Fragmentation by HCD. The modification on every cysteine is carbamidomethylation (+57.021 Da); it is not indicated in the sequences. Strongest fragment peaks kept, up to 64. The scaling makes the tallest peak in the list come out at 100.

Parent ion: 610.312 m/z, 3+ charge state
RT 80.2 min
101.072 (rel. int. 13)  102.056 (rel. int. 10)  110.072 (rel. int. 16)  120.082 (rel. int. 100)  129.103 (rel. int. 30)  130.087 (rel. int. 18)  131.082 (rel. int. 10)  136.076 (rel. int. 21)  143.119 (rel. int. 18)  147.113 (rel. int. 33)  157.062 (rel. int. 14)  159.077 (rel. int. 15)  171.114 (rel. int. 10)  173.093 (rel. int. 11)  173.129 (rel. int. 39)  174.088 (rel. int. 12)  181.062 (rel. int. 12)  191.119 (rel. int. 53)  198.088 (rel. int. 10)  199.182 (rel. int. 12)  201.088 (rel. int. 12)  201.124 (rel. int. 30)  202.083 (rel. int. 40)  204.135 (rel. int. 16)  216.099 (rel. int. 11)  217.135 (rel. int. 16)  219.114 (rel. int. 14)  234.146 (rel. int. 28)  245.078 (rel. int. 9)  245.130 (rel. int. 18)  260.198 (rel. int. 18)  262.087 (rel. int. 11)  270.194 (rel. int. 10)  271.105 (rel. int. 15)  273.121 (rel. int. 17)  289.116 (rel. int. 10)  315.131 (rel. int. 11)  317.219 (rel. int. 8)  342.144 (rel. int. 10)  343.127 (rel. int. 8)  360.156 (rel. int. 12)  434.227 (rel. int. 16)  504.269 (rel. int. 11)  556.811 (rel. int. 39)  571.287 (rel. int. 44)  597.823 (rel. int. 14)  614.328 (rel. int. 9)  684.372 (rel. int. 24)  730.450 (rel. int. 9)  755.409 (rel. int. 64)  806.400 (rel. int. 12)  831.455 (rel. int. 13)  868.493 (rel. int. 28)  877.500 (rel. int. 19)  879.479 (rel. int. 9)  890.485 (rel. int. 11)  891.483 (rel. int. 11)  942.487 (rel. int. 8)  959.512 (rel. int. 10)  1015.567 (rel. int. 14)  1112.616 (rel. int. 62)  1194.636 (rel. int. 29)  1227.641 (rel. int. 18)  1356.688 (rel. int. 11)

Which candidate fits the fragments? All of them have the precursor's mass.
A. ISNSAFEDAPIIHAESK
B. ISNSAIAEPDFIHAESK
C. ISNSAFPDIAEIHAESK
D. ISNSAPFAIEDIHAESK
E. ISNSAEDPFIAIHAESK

ISNSAEDPFIAIHAESK, listed as E. Counting the matched b and y ions gives 7 for A, 7 for B, 7 for C, 7 for D and 14 for E.

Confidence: very strong, 99%
Matched peaks: 120.082 imm(F), 755.409 y7, 1112.616 y10, 571.287 y5, 202.083 int SN, 173.129 a2, 556.811 y10^2, 147.113 y1, 201.124 b2, 129.103 y1-18, 868.493 y8, 234.146 y2, 684.372 y6, 130.087 y1-17, 1227.641 y11, 245.130 int PF, 273.121 int NSA, 110.072 imm(H), 217.135 int PF-28, 434.227 y4, 271.105 int SNS-18, 159.077 int SA, 1015.567 y9, 201.088 int AE, 174.088 int SN-28, 360.156 int DPF, 1356.688 y12, 173.093 y3-18^2, 289.116 int SNS, 102.056 imm(E), 131.082 int SA-28, 245.078 int ED, 614.328 y11^2